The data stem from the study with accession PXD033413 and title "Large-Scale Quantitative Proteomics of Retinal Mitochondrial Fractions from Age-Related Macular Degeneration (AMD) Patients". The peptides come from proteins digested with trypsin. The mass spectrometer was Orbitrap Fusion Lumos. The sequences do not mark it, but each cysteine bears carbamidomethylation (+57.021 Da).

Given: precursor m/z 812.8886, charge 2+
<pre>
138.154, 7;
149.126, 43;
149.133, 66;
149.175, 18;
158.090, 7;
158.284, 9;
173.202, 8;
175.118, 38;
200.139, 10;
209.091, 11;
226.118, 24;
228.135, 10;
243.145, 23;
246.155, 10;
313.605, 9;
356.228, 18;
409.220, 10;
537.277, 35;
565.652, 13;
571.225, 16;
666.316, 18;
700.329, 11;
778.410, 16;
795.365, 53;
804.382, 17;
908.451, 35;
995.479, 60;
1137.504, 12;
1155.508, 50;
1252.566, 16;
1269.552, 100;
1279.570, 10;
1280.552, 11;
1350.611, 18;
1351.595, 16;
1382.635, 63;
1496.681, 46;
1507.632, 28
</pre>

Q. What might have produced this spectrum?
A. KNINCSIEESFQR
Estimated probability: 99%

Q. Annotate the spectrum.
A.
  158.090 y1-NH3
  175.118 y1
  200.139 internal NI-CO
  226.118 b2-NH3
  228.135 internal NI
  243.145 b2
  356.228 b3
  537.277 y4
  666.316 y5
  795.365 y6
  804.382 precursor-NH3^2
  908.451 y7
  995.479 y8
  1137.504 y9-H2O
  1155.508 y9
  1269.552 y10
  1382.635 y11
  1496.681 y12

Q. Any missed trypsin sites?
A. It contains 1, located after K1.

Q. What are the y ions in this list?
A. y1, y4, y5, y6, y7, y8, y9, y10, y11 and y12.

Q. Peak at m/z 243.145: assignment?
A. m/z 243.145 is b2: the first 2 residues (KN), charge 1+.

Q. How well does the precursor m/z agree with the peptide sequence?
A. Error -3.0 ppm vs. calculated m/z 812.8910.